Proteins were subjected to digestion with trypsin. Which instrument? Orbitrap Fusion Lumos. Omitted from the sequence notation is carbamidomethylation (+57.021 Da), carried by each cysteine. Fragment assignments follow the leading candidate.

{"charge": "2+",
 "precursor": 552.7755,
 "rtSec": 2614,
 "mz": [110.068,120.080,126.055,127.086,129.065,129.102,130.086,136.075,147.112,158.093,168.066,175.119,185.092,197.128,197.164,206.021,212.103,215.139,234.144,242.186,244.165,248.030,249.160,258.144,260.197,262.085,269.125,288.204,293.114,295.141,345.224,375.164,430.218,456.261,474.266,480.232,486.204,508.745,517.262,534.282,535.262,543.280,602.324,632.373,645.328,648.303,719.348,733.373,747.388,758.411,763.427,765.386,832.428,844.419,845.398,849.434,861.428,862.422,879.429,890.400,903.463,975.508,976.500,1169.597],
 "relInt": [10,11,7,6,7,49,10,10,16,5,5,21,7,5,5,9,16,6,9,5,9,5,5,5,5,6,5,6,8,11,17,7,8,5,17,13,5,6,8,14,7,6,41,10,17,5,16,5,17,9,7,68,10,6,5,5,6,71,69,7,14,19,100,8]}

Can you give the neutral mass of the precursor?
(m/z − 1.00728) × 2 = 1103.536 Da.

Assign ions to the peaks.
y1 at 175.119, y2 at 288.204, y3 at 345.224, y4 at 474.266, y5 at 602.324, y6 at 765.386, y7 at 879.429, b2 at 129.065, y1-NH3 at 158.093, y4-H2O at 456.261, y7-H2O at 861.428, y8-NH3++ at 480.232, y9-NH3++ at 508.745, int. PN at 212.103, int. GPN at 269.125, int. PNY at 375.164, Y immonium at 136.075

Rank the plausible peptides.
- AGPNYQEGLR, secure

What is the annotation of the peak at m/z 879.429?
m/z 879.429 is identified as y7, representing the last 7 residues (NYQEGLR), charge 1+.

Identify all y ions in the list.
y1, y2, y3, y4, y5, y6 and y7.